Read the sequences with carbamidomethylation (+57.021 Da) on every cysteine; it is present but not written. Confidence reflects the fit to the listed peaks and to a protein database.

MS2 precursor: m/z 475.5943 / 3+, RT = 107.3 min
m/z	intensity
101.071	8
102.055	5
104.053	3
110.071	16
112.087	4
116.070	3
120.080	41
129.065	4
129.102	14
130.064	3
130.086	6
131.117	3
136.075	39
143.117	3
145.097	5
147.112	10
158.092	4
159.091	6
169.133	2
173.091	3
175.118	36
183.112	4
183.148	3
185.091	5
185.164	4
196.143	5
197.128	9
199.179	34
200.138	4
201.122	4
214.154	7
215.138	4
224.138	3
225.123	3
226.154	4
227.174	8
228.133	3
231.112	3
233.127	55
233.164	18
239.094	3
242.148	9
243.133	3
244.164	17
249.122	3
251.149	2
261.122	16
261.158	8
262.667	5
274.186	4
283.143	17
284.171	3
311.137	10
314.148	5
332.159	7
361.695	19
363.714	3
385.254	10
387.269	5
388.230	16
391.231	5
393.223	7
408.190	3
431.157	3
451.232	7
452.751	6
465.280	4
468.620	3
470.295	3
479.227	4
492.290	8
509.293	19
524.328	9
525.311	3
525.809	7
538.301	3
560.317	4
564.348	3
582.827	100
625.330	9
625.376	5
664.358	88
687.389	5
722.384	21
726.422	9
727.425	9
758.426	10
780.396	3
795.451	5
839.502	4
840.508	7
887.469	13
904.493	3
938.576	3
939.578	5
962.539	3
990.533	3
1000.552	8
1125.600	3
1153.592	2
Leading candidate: PYFLEAYRPIR
Match confidence: 99%
Other contenders: -
Mods: none
Molecular formula: C69H101N17O16
Species: Sparus aurata
Assignments:
ion	m/z
immonium E	102.055
immonium R-17	112.087
immonium F	120.080
immonium Y	136.075
y(1)-17	158.092
y(1)	175.118
internal LE-28	215.138
internal LE-18	225.123
a(2)	233.127
internal FL-28	233.164
internal LE	243.133
b(2)	261.122
internal FL	261.158
y(4)-17(2+)	262.667
internal YF-28	283.143
internal YF	311.137
y(3)	385.254
y(6)(2+)	388.230
b(3)	408.190
y(7)(2+)	452.751
y(8)(2+)	509.293
y(4)-17	524.328
y(9)(2+)	582.827
y(10)(2+)	664.358
y(5)-17	687.389
y(6)-17	758.426
y(7)-17	887.469
y(7)	904.493
y(8)-17	1000.552

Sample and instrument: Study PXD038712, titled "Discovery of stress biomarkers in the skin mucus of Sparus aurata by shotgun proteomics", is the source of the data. This one is from Sparus aurata. The peptides come from proteins digested with trypsin. For these measurements the instrument was Q Exactive.